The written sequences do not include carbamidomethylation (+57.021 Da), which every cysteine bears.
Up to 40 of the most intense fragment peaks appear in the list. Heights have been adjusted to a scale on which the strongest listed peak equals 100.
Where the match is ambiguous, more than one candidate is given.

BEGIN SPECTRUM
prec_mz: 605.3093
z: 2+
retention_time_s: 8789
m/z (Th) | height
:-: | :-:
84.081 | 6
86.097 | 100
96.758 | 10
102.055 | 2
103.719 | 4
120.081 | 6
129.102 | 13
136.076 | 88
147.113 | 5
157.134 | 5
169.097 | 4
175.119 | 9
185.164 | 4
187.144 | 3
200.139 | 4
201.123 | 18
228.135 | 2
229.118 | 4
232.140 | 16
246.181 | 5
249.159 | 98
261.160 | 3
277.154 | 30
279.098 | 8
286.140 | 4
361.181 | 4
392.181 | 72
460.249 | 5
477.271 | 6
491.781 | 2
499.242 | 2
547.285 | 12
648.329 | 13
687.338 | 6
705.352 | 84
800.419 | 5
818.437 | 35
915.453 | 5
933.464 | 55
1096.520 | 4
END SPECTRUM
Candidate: LYDIGTSVEGR
Match confidence: 0.99
Molecular formula: C52H84N14O19 | Bonds covered: 10 of 10 | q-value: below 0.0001 | Protein: Peptidase M14 domain-containing protein (TRIADDRAFT_35864, B3RVR7) | Location: 14-24 | Residues the ladder does not order: none
Fragment annotation:
mz,ion
86.10,imm(L/I)
249.16,a2+
136.08,imm(Y)
705.35,y7+
392.18,b3+
933.46,y9+
818.44,y8+
277.15,b2+
201.12,internal DI-CO
232.14,y2+
648.33,y6+
547.29,y5+
175.12,y1+
279.10,internal YD
687.34,y7-H2O+
460.25,y4+
915.45,y9-H2O+
800.42,y8-H2O+
1096.52,y10+
286.14,internal DIG
361.18,y3+
229.12,internal DI
102.06,imm(E)

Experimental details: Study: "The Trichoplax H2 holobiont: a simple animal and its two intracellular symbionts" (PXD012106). Sampled organism(s): Trichoplax sp. H2. Proteins were subjected to digestion with trypsin. Measured on Q Exactive (HCD).